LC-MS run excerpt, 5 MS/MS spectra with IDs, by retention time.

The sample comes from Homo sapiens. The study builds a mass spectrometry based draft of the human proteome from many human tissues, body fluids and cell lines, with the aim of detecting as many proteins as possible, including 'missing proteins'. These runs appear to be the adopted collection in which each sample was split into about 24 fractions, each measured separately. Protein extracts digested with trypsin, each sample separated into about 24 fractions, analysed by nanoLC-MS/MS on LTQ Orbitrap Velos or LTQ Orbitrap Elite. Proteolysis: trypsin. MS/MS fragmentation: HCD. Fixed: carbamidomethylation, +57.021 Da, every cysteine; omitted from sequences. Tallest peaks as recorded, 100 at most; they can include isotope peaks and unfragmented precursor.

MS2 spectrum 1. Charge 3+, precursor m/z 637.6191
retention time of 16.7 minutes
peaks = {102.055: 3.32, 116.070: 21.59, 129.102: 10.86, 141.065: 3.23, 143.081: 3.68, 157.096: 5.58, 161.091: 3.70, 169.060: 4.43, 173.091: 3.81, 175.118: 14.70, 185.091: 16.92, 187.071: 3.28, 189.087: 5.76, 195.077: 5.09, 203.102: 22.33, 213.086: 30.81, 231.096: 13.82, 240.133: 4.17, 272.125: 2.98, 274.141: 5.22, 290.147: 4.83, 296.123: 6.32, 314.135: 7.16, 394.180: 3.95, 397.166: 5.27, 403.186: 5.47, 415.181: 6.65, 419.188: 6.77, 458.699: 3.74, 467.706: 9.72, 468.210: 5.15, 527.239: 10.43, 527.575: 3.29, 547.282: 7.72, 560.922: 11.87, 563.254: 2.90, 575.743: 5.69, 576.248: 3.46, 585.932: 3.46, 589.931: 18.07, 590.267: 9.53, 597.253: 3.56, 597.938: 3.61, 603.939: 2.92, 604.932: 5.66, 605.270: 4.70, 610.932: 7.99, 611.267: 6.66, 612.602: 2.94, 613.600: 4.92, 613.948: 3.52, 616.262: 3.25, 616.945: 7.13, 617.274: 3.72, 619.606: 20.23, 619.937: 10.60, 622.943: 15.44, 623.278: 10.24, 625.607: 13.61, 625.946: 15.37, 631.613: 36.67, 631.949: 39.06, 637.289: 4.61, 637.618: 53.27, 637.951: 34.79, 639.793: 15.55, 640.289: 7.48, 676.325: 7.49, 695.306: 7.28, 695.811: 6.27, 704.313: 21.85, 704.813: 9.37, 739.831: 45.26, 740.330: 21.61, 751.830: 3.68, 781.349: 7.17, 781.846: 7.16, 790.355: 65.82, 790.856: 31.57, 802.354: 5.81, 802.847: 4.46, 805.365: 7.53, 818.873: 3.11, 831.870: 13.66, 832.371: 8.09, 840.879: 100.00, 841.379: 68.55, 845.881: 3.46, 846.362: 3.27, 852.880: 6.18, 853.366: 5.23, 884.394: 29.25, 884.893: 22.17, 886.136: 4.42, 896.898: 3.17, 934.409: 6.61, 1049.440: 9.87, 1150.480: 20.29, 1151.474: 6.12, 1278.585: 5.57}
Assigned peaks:
ion	m/z
imm E	102.055
a1	116.070
internal-ST-CO	161.091
internal-TA	173.091
y1	175.118
internal-ST	189.087
a2	203.102
b2-H2O	213.086
b2	231.096
y4++	274.141
y2	290.147
b3-H2O	314.135
y6-H2O++	394.180
y6++	403.186
b4-H2O	415.181
y3	419.188
y7-H2O++	458.699
y7++	467.706
y7++ M+1	468.210
y13+++	527.239
y13+++ M+1	527.575
y4	547.282
y14+++	560.922
y9++	575.743
y9++ M+1	576.248
y15+++	589.931
y15+++ M+1	590.267
prec-H2O+++	631.613
prec-H2O+++ M+1	631.949
prec+++	637.618
prec+++ M+1	637.951
y10++	639.793
y10++ M+1	640.289
y5	676.325
y11-H2O++	695.306
y11-H2O++ M+1	695.811
y11++	704.313
y11++ M+1	704.813
y12++	739.831
y12++ M+1	740.330
y13-H2O++	781.349
y13-H2O++ M+1	781.846
y13++	790.355
y13++ M+1	790.856
b14-H2O++	802.354
y6	805.365
y14-H2O++	831.870
y14-H2O++ M+1	832.371
y14++	840.879
y14++ M+1	841.379
y15++	884.394
y15++ M+1	884.893
y7	934.409
y8	1049.440
y9	1150.480
y9 M+1	1151.474
y10	1278.585
Possible identities:
1. [Acetyl]-TSTTAEKTDEEEKEDR, 0.99

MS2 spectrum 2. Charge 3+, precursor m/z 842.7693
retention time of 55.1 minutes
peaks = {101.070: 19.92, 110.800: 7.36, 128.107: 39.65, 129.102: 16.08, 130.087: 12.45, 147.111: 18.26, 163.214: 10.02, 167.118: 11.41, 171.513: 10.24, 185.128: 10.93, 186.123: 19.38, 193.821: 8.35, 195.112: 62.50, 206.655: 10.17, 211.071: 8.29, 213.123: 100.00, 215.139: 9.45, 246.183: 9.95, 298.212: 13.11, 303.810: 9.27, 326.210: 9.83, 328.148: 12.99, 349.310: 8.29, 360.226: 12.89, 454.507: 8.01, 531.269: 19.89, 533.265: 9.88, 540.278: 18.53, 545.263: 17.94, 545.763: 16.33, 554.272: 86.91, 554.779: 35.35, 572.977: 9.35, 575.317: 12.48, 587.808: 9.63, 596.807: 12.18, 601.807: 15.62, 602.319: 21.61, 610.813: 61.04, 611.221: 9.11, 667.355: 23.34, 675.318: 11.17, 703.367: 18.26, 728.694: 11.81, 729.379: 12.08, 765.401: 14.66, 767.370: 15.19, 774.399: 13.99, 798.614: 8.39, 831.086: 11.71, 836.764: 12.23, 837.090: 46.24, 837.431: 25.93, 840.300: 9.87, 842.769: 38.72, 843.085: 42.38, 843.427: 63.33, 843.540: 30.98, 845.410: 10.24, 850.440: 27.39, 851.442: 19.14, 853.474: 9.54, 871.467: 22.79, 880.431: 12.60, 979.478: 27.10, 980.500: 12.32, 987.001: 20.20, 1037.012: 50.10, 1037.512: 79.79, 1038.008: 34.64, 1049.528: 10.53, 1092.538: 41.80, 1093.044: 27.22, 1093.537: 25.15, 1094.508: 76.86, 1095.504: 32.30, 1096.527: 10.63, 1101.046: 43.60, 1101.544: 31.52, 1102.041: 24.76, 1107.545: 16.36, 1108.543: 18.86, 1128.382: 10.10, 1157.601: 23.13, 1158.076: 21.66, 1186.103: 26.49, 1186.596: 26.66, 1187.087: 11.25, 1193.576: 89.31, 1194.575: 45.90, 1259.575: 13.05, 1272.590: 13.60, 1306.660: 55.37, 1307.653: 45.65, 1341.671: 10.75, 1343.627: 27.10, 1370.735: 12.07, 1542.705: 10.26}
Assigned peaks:
ion	m/z
imm Q	101.070
a1	128.107
y1-H2O	129.102
y1-NH3	130.087
y1	147.111
a2	185.128
internal-KG	186.123
b2-H2O	195.112
b2	213.123
y2	246.183
a3	298.212
b3	326.210
y3	360.226
b10-H2O++	545.263
b10-H2O++ M+1	545.763
b10++	554.272
b10++ M+1	554.779
y5	575.317
b11-H2O++	601.807
b11++	610.813
b12++	667.355
y6	703.367
b14-H2O++	765.401
b7-H2O	767.370
b14++	774.399
prec-H2O+++	836.764
prec-NH3+++	837.090
prec-NH3+++ M+1	837.431
prec+++	842.769
y7	850.440
y7 M+1	851.442
y15++	871.467
y8	979.478
y18++	1037.012
y18++ M+1	1037.512
y18++ M+2	1038.008
y19-NH3++	1092.538
y19-NH3++ M+1	1093.044
y19-NH3++ M+2	1093.537
y9	1094.508
y9 M+1	1095.504
y19++	1101.046
y19++ M+1	1101.544
y19++ M+2	1102.041
b10	1107.545
b10 M+1	1108.543
y20++	1157.601
y21++	1186.103
y21++ M+1	1186.596
y21++ M+2	1187.087
y10	1193.576
y10 M+1	1194.575
y11	1306.660
y11 M+1	1307.653
Possible identities:
1. [Acetyl]-LGIQTDDKGHIIVDEFQNTNVK, 0.99

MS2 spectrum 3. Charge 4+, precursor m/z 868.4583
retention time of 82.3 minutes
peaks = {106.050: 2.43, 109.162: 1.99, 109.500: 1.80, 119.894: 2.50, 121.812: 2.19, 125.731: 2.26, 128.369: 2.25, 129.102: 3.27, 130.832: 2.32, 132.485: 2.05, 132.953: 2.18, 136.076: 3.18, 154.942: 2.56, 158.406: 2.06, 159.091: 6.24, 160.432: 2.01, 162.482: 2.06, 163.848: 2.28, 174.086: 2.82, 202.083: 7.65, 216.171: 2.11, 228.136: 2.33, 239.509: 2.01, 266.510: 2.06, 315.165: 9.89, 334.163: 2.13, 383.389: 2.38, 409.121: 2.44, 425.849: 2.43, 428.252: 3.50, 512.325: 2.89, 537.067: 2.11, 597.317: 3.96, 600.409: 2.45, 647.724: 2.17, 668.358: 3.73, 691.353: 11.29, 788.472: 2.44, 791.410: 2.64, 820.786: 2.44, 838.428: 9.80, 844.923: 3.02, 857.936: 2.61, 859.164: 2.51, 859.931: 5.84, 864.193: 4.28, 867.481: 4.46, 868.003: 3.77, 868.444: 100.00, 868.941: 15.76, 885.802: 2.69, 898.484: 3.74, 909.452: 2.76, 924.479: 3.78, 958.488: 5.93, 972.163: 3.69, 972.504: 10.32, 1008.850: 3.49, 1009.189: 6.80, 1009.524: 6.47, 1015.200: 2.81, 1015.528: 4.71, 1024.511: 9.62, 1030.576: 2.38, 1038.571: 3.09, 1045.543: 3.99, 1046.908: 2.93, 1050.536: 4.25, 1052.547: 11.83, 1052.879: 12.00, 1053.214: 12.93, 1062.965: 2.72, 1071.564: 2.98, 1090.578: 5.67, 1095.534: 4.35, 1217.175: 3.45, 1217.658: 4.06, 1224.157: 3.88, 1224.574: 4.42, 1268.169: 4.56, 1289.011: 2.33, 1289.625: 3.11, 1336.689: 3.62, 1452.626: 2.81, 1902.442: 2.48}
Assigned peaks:
ion	m/z
imm W	159.091
a2	174.086
b2	202.083
b3	315.165
b4	428.252
y5	597.317
y6	668.358
y15++	844.923
y17++	958.488
y27+++	972.163
y27+++ M+1	972.504
y9	1024.511
y29+++	1052.547
y29+++ M+1	1052.879
y29+++ M+2	1053.214
y19++	1071.564
b12-NH3	1224.574
b25-NH3++	1336.689
Possible identities:
1. NSILQGSVHTGFSLLVQGHVEELWGLATHPSR with an M+1 precursor, 0.90

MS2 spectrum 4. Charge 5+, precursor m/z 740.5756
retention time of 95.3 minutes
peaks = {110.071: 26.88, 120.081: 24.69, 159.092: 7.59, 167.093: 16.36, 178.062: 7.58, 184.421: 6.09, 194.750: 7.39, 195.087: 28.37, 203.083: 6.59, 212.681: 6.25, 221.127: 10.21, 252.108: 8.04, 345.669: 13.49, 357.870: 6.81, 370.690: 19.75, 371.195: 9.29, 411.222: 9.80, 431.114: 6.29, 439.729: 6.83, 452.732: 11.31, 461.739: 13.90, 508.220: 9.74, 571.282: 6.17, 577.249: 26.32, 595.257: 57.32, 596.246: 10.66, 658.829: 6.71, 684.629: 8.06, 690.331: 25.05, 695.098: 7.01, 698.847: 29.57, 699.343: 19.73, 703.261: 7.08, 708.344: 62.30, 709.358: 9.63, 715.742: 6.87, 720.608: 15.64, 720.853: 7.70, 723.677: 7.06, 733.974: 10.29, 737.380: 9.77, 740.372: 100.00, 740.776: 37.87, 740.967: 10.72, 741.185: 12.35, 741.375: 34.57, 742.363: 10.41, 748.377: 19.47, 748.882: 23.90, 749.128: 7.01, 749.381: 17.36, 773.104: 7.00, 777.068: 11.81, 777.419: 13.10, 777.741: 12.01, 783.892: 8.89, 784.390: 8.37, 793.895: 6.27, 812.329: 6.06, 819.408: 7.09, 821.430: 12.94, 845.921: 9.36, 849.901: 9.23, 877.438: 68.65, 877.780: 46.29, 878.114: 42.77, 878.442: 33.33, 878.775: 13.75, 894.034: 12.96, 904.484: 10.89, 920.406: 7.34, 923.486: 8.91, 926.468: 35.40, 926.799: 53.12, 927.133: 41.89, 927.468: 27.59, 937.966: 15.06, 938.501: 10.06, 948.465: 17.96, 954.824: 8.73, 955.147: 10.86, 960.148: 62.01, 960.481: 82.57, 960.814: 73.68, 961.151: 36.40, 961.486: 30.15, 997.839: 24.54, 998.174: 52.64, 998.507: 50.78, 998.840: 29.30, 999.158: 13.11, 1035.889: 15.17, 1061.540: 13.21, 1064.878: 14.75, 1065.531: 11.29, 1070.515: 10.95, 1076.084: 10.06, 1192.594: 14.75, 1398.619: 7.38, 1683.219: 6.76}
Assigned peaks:
ion	m/z
imm H	110.071
imm F	120.081
imm W	159.092
a2	167.093
b2	195.087
internal-MA	203.083
b3	252.108
b9-H2O++	345.669
y6++	370.690
y6++ M+1	371.195
b10++	411.222
b11-H2O++	452.732
b11++	461.739
b7	508.220
b8-H2O	577.249
b8	595.257
b9-H2O	690.331
y12++	698.847
y12++ M+1	699.343
b9	708.344
y13++	748.377
y13++ M+1	748.882
y13++ M+2	749.381
y20+++	777.068
y14++	783.892
y14++ M+1	784.390
b10	821.430
y7	877.438
y7 M+1	878.442
y23+++	926.468
y23+++ M+1	926.799
y23+++ M+2	927.133
y23+++ M+3	927.468
y8	948.465
y24+++	960.148
y24+++ M+1	960.481
y24+++ M+2	960.814
y24+++ M+3	961.151
y25+++	997.839
y25+++ M+1	998.174
y25+++ M+2	998.507
y25+++ M+3	998.840
y9	1061.540
y10	1192.594
Possible identities:
1. GHGAGGASILTFWDARLYKMAVGFMLAHPYGFTR, 0.90

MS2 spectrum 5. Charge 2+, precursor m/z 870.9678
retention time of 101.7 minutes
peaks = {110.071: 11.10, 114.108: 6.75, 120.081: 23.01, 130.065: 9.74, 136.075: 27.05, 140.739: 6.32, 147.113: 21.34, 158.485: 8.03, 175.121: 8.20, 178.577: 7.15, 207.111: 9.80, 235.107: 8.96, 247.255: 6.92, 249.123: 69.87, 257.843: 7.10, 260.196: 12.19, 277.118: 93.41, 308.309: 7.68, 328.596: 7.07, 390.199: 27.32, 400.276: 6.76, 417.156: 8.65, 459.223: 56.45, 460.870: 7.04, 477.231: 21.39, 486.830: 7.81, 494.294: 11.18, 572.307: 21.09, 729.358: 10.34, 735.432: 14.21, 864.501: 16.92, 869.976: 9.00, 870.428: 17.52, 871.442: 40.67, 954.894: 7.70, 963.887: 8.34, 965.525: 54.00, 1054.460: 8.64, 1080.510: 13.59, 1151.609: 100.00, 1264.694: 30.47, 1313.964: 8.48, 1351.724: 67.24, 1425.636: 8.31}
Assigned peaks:
ion	m/z
imm Y	136.075
y1	147.113
internal-AY-CO	207.111
internal-AY	235.107
a2	249.123
y2	260.196
b2	277.118
b3	390.199
b4-H2O	459.223
b4	477.231
y4	494.294
b5-H2O	572.307
y6	735.432
y8	965.525
y9	1151.609
y10	1264.694
y11	1351.724
Possible identities:
1. [Acetyl]-AYLSIWTELQAYIK, 0.99